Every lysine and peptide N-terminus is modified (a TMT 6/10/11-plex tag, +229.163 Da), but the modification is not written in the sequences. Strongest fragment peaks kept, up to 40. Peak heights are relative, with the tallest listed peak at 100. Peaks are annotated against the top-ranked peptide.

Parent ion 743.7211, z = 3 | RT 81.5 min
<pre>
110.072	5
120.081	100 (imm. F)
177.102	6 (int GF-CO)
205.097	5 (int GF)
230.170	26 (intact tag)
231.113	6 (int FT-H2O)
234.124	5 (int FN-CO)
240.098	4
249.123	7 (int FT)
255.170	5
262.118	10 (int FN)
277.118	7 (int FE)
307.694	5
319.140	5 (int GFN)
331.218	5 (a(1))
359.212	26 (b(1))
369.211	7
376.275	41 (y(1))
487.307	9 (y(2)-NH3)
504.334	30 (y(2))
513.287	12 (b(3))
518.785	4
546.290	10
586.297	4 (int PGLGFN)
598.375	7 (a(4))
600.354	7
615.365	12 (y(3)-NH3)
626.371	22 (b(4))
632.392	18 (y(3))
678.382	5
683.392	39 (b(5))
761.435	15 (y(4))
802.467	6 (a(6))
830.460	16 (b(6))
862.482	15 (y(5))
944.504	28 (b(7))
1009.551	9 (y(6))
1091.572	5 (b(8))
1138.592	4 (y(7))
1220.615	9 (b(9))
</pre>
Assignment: EPGLGFNFEFTEQQK - very strong, 99%
Monoisotopic mass: 2228.1519 Da; Precursor error: -4.7 ppm; Bond coverage: 13 of 14; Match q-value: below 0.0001; From protein: Medium-chain specific acyl-CoA dehydrogenase, mitochondrial (ACADM, A0A3Q2H5D7); Position in protein: 37-51; Protein's organism: Equus caballus; Precursor neutral mass: 2228.141 Da; Order taken from the database: P2-G3

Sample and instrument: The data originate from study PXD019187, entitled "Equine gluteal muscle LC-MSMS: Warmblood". The biological material was derived from Equus caballus. Recorded for this sample: strain: Warmblood; material: gluteus medius muscle; mixed groups: myofibrillar myopathy and control horses in one TMT10 set; extract: RIPA buffer protein extract, tryptic peptides. Digestion enzyme: trypsin. MS used: Q Exactive HF.